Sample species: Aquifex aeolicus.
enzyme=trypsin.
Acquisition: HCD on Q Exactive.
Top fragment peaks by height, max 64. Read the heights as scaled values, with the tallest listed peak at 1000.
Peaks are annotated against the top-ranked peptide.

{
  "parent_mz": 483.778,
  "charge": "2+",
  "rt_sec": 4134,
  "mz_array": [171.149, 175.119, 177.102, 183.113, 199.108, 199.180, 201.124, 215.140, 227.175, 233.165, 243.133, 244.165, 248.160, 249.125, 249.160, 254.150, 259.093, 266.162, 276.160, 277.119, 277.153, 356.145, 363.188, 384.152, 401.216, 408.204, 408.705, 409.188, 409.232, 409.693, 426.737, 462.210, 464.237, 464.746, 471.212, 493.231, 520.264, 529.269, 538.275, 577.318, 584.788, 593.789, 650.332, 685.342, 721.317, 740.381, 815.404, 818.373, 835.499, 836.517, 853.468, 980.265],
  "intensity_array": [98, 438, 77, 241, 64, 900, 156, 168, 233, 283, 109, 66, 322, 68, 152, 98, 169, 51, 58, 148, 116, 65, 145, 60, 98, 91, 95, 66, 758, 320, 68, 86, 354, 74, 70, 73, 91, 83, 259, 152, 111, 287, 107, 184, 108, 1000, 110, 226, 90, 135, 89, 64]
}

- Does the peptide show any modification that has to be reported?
  Modifications to report: none.

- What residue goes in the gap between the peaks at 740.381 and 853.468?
  The separation is 113.087, consistent with leucine or isoleucine (L/I) at residue mass 113.084.

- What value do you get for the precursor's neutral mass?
  (m/z − 1.00728) × 2 = 965.541 Da.

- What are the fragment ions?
  y2 at 248.160, y3 at 363.188, y4 at 464.237, y5 at 577.318, y6 at 740.381, y7 at 853.468, b2 at 227.175, a2 at 199.180, internal-YLTD at 493.231

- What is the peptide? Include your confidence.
  LIYLTDTK
Match confidence: 0.99

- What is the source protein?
  Acetylglutamate kinase (argB, O67848), residues 214 to 221.